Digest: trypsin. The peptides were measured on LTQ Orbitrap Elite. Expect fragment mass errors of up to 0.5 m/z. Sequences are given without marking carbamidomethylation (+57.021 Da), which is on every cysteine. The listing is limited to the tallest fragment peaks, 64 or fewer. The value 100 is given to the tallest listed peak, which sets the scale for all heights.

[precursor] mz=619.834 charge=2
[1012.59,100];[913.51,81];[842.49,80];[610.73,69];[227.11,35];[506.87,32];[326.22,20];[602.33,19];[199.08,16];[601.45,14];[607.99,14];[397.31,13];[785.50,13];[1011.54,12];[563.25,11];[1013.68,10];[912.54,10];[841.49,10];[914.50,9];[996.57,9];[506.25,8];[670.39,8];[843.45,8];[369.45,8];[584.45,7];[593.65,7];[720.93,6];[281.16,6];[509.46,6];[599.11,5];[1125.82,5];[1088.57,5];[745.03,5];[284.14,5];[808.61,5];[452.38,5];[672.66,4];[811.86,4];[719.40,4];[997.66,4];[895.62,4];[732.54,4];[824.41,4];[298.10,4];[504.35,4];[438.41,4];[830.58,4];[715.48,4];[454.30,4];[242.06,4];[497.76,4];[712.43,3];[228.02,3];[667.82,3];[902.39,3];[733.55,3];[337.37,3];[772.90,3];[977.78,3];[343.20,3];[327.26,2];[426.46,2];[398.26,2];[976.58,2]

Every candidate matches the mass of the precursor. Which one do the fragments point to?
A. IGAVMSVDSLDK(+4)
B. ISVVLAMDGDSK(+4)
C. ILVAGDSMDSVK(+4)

Best fit: C

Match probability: 99%
Marked peaks: b2 (227.11), b3 (326.22), y3 (337.37), b4 (397.31), b4 isotope (398.26), a5 (426.46), y4 (452.38), b5 (454.30), y10++ (506.87), y11++ (563.25), prec-H2O++ (610.73), y6 (670.39), y7 (785.50), y8-H2O (824.41), y8 (842.49), y8 isotope (843.45), b9 (902.39), y9 (913.51), y9 isotope (914.50), y10 (1012.59), y10 isotope (1013.68), b11 (1088.57)